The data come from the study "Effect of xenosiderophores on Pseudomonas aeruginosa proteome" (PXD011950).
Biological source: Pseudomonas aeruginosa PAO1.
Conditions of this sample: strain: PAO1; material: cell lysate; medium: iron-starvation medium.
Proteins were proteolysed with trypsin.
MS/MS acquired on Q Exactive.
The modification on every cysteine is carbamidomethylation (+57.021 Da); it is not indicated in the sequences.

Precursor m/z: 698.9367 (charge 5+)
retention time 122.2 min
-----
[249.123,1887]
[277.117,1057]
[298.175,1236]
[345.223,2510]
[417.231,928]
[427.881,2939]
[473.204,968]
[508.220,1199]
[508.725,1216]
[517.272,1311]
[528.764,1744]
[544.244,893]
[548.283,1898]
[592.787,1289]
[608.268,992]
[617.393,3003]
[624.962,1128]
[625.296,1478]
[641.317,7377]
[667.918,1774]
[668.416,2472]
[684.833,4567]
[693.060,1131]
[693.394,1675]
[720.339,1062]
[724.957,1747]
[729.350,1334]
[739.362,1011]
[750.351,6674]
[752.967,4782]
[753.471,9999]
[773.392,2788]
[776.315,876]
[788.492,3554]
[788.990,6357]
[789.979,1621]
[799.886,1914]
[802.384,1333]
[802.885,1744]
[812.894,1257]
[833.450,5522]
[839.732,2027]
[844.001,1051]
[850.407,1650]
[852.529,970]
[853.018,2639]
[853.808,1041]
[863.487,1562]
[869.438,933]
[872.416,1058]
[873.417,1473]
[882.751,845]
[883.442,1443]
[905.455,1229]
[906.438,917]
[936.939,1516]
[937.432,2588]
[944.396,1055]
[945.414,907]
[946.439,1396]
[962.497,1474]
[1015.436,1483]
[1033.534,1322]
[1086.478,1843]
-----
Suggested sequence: TPVVNN(deam)GGGHANHSLFWTVMSPQGGGRPDGDLGR at M+2
Assignment confidence: 60%
Also possible: TPVVNNGGGHAN(deam)HSLFWTVMSPQGGGRPDGDLGR at M+2 [15%]; TPVVN(deam)NGGGHANHSLFWTVMSPQGGGRPDGDLGR at M+2 [10%]
Observed mass: 3489.647 Da (M+2 peak)
Peak annotations for the first candidate: b_3 298.175 | y_3 345.223 | y_13^3 427.881 | y_5 517.272 | y_11^2 528.764 | LFWT internal 548.283 | y_12^2 592.787 | y_13^2 641.317 | y_14^2 684.833 | b_15-NH3^2 720.339 | y_7 729.350 | y_15^2 750.351 | y_16^2 799.886 | b_16^2 802.384 | b_16^2 13C 802.885 | y_17^2 850.407 | b_18-H2O^2 936.939 | b_18-NH3^2 937.432